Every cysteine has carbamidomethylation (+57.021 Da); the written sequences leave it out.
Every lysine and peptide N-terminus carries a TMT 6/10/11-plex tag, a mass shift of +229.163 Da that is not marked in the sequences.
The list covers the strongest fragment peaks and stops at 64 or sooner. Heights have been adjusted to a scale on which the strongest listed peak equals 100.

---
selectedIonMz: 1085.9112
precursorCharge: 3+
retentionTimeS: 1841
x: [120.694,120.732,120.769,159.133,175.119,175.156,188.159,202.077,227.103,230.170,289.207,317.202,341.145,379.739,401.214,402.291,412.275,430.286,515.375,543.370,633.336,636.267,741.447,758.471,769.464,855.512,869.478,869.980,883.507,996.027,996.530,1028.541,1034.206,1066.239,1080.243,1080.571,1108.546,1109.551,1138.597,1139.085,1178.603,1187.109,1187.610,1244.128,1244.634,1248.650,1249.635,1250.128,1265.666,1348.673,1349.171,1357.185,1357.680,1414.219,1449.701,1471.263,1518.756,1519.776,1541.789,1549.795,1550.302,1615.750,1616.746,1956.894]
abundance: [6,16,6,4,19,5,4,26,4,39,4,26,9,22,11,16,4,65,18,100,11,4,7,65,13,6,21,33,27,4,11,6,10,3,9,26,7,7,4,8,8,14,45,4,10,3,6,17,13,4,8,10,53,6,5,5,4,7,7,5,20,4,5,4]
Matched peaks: 175.119 -> y1 +R | 401.214 -> y3 +PE | 758.471 -> y4 +K | 379.739 -> y4++ | 1265.666 -> y8 | 633.336 -> y8++ | 869.478 -> y10++ +KD | 1187.109 -> y15++ | 1244.128 -> y16++ +N | 1357.185 -> y18++ +PE | 317.202 -> b1 +S | 430.286 -> b2 +L | 543.370 -> b3 +L | 769.464 -> b5 +PE | 883.507 -> b6 +N | 1518.756 -> b11 | 996.027 -> b13++ +KD | 1249.635 -> b17++ | 741.447 -> y4-NH3 | 1248.650 -> y8-NH3 | 1178.603 -> y15-NH3++ | 1348.673 -> y18-NH3++ | 412.275 -> b2-H2O | 289.207 -> a1 | 402.291 -> a2 | 515.375 -> a3 | 855.512 -> a6 | 227.103 -> PE internal | 341.145 -> PEN internal | 636.267 -> PPYYD internal | 230.170 -> cleaved tag | 869.980 -> y10++ iso1 | 1244.634 -> y16++ iso1 | 1349.171 -> y18-NH3++ iso1
First choice: SLLPENPPYYDKDQYTDKPER
Assignment confidence: 99%
Also possible: none found
Calculated monoisotopic mass: 3254.7068 Da
Precursor mass error: +1.5 ppm
Share of listed intensity explained: 64%
Order not fixed by the main ion series: P4-E5, P7-D11, K12-D13, Q14-D17, P19-E20

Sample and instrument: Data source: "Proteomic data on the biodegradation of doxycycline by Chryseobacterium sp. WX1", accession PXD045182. The sample comes from Chryseobacterium sp. P567. The proteins underwent trypsin digestion. Instrument: Orbitrap Exploris 480; fragmentation: HCD.